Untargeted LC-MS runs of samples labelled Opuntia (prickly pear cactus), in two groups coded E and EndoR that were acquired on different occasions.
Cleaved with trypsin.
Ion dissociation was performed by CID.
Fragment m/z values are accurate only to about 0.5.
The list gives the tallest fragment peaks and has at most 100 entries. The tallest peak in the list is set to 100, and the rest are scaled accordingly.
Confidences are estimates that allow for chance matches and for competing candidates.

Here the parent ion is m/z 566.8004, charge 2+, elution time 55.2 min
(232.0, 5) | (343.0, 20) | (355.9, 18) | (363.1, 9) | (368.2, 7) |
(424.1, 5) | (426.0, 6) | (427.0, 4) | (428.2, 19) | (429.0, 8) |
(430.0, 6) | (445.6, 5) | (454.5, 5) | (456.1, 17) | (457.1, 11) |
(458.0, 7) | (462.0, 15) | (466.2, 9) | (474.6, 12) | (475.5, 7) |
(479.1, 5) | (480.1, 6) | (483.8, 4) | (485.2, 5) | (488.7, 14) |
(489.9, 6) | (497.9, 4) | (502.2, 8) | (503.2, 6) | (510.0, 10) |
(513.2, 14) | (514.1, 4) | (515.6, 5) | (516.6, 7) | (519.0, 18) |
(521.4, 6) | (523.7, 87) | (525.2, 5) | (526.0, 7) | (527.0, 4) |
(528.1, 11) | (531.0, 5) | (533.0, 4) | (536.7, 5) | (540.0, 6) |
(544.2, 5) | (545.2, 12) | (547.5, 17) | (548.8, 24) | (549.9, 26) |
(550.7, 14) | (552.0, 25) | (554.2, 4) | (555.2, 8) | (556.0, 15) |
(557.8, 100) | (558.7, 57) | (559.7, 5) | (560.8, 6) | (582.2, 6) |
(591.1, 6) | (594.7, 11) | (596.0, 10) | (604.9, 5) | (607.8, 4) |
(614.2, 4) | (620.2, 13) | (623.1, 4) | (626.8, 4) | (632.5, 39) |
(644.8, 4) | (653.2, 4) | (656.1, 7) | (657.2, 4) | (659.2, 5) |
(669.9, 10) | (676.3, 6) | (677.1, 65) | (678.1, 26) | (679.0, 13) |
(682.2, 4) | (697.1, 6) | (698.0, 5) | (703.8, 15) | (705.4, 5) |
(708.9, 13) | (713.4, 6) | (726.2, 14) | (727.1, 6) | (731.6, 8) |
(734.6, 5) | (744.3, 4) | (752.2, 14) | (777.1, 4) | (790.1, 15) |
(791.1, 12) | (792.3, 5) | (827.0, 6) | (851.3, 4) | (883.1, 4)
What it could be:
1) VGWIGTGVMGR (firm, 99%)
Theoretical neutral mass: 1131.5859 Da | Error: +0.3 ppm | Backbone bonds with an ion: 8 of 10 | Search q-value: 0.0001 | Neutral mass: 1131.586 Da
Interpreted peaks:
y2	232.0
b3	343.0
y3	363.1
a4	428.2
b4	456.1
y4	462.0
y9^2	488.7
b5	513.2
b5+i	514.1
y5	519.0
p-H2O^2	557.8
b6	614.2
y6	620.2
b7-H2O	653.2
y7-H2O	659.2
y7	677.1
y7+i	678.1
b8-H2O	752.2
y8	790.1